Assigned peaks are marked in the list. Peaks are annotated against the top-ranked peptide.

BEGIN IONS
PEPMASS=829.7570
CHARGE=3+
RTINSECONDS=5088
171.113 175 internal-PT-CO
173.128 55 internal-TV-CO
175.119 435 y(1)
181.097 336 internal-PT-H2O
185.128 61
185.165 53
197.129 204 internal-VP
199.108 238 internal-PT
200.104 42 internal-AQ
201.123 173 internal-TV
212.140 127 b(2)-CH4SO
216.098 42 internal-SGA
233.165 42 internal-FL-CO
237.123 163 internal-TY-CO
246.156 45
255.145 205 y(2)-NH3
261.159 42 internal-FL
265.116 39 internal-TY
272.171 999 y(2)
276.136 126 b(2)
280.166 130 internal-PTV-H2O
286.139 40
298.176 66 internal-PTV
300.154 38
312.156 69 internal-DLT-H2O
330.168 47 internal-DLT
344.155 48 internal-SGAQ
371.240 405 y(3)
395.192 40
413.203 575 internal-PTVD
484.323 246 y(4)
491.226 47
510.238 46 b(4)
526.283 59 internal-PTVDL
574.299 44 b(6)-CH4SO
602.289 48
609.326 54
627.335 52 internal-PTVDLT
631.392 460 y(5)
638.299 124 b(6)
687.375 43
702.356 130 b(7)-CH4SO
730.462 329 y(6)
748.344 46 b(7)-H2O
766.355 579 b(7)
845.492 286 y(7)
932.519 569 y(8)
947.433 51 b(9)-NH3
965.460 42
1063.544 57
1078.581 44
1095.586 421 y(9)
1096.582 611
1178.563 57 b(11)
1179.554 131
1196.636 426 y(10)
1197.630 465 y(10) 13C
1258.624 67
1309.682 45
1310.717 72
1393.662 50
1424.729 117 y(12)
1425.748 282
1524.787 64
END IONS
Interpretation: M[+15.9949]KFSGAQPTVDLTYSDVFLVPR - 99%
Precursor error: -1.0 ppm
Explained intensity: 83%
Cleavages seen: 16 of 21
Residues the ladder does not order: M1-K2, F3-S4, G5-A6, P8-V10

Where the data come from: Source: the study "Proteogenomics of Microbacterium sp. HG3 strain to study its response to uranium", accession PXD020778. The sample material stems from Microbacterium sp. The sample: strain: HG3. The digestion used trypsin. Source instrument: Q Exactive HF.